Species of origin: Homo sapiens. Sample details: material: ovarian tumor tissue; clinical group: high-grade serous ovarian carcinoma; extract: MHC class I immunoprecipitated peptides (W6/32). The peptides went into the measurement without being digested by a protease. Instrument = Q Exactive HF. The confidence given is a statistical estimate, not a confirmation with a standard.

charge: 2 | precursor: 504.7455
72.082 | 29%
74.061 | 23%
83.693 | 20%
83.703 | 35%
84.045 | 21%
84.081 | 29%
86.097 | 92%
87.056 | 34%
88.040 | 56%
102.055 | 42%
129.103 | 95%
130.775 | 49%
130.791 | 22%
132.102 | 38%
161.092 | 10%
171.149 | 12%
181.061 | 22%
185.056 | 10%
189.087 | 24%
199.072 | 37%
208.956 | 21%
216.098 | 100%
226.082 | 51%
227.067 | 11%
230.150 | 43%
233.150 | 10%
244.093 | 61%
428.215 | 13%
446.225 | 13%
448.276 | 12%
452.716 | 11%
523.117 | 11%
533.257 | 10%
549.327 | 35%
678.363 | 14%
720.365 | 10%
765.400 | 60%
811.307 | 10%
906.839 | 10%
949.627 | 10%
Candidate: NESETKSTL (very strong)
Monoisotopic mass: 1007.4771 Da; Mass error: -0.7 ppm; Backbone bonds with an ion: 6 of 8; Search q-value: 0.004; Source protein: Kinesin-1 heavy chain (KIF5B, P33176); Location: 308-316; Organism: Homo sapiens; Neutral mass: 1007.476 Da
Marked peaks:
132.102,y1
233.150,y2
448.276,y4
549.327,y5
678.363,y6
765.400,y7
244.093,b2
226.082,b2-18
227.067,b2-17
87.056,a1
216.098,a2
161.092,int. ST-28
189.087,int. ST
230.150,int. TK
446.225,int. SETK
74.061,Imm-T
84.045,Imm-E-18
84.081,Imm-K-17
86.097,Imm-L/I
102.055,Imm-E